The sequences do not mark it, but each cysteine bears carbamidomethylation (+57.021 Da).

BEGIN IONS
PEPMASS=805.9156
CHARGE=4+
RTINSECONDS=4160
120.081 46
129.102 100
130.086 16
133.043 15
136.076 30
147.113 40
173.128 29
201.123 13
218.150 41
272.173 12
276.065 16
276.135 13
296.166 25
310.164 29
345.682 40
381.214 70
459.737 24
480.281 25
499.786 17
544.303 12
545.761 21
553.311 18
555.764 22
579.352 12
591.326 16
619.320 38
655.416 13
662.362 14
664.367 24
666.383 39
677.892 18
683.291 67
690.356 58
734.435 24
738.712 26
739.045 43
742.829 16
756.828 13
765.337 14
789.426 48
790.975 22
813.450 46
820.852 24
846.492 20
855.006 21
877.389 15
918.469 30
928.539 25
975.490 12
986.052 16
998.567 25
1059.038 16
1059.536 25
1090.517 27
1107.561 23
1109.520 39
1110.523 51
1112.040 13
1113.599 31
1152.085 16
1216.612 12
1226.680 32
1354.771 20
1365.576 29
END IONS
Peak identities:
129.10 y1-H2O
381.21 y3
683.29 b12^2
690.36 b6
789.43 b7
813.45 y7
120.08 imm. F
218.15 y2
345.68 b6^2
147.11 y1
666.38 y6
619.32 b5
1226.68 y11
1113.60 y10
136.08 imm. Y
918.47 b8
310.16 b5^2
1365.58 b12
1090.52 b10
998.57 y9
480.28 y4
928.54 y16^2
820.85 b14^2
459.74 b8^2
734.44 y13^2
790.98 y14^2
545.76 b10^2
855.01 y15^2
1354.77 y12
846.49 y15-NH3^2
677.89 y12^2
499.79 y9^2
1152.09 y20^2
591.33 a5
130.09 y1-NH3
986.05 y17^2
276.07 internal DC
877.39 b15^2
133.04 imm. C(cam)
662.36 a6
276.14 internal FQ
756.83 b13^2
1112.04 b19^2
201.12 y2-NH3
579.35 y5
1216.61 y21^2
975.49 b9
Interpretation: (pyro)-QLKEHAVEGDCDFQLLKLDGKFSVVYAK
Match probability: 99%
PTMs: cyclisation to pyroglutamate on the N-terminus | Theoretical neutral mass: 3219.6274 Da | Precursor mass error: +1.8 ppm | Organism: Homo sapiens | Measured neutral mass: 3219.633 Da | Residues the ladder does not order: Q1-H5, G20-K21

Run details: Sample species: Homo sapiens. The enzyme used for digestion was trypsin. Dissociation method: HCD.